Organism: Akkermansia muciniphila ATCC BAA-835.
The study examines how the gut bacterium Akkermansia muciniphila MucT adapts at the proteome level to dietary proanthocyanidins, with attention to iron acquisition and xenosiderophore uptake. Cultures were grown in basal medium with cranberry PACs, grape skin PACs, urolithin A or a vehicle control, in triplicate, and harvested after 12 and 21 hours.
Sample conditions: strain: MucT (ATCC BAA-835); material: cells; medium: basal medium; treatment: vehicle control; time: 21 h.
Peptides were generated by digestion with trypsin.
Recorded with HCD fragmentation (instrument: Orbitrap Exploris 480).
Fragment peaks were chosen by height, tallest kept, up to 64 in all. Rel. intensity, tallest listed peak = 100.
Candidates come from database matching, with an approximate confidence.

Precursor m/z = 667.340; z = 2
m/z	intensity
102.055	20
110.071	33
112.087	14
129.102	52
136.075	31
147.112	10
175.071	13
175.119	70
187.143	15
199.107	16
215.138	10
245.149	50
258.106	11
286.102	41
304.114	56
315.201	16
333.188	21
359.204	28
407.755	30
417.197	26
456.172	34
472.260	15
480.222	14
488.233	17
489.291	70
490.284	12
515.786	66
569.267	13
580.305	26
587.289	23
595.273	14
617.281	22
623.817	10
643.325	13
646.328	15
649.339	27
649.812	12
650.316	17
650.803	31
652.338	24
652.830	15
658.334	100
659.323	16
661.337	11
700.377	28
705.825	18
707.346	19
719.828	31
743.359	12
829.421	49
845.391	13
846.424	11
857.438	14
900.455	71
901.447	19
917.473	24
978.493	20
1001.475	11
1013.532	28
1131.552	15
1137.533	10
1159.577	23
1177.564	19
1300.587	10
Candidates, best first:
1. SSELAELDRASR [0.99]
Elemental formula: C53H92N18O22 | Calculated mass: 1332.6634 Da | Cleavages seen: 9 of 11 | Source protein: Uncharacterized protein (Amuc_1784, B2UMP6) | Location: 10-21 | Protein's organism: Akkermansia muciniphila | Observed mass: 1332.665 Da
What each peak is: y_1 = 175.12, y_3 = 333.19, y_4 = 489.29, y_6²⁺ = 359.20, y_8 = 917.47, y_9²⁺ = 515.79, y_10²⁺ = 580.31, y_11²⁺ = 623.82, b_2 = 175.07, b_3 = 304.11, b_4 = 417.20, b_5 = 488.23, b_6 = 617.28, b_8 = 845.39, b_9 = 1001.48, b_11 = 1159.58, y_4-NH3 = 472.26, y_5-NH3 = 587.29, y_6-NH3 = 700.38, y_7-NH3 = 829.42, y_8-NH3 = 900.46, y_9-NH3 = 1013.53, b_3-H2O = 286.10, parent-H2O²⁺ = 658.33, Imm-E = 102.06, Imm-R-NH3 = 112.09